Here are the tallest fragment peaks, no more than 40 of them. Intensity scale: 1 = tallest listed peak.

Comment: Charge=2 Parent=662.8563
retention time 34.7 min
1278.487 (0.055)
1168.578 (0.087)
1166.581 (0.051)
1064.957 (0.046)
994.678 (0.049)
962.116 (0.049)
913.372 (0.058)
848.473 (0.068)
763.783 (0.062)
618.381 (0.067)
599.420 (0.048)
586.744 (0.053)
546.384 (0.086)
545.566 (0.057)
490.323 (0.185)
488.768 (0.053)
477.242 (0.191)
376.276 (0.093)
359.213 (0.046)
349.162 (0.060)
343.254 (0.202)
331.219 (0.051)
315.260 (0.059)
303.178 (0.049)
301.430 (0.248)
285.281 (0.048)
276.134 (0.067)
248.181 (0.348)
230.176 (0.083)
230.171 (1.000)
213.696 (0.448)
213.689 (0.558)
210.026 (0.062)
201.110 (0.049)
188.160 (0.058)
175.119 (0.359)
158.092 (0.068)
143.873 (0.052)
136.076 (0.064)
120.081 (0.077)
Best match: (+229.16)-LFQTESSQR
Probability correct: 0.99
PTMs: a TMT 6/10/11-plex tag on the N-terminus
Theoretical neutral mass: 1323.6986 Da
Explained intensity: 43%
Bonds covered: 6 of 8
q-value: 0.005
Protein match: Pre-B-cell leukemia transcription factor-interacting protein 1 (Pbxip1, Q3TVI8)
Location: 62-70
Organism: Mus musculus
Measured neutral mass: 1323.698 Da
Assigned peaks: 120.08 is immonium F, 158.09 is y1-17, 175.12 is y1, 230.17 is cleaved tag, 303.18 is y2, 315.26 is a1, 343.25 is b1, 477.24 is y4, 490.32 is b2, 618.38 is b3, 848.47 is b5

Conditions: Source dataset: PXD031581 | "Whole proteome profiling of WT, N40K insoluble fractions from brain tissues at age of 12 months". Organism of origin: Mus musculus. The proteins were cleaved with trypsin. Tandem mass spectra were obtained on Q Exactive HF by means of HCD fragmentation.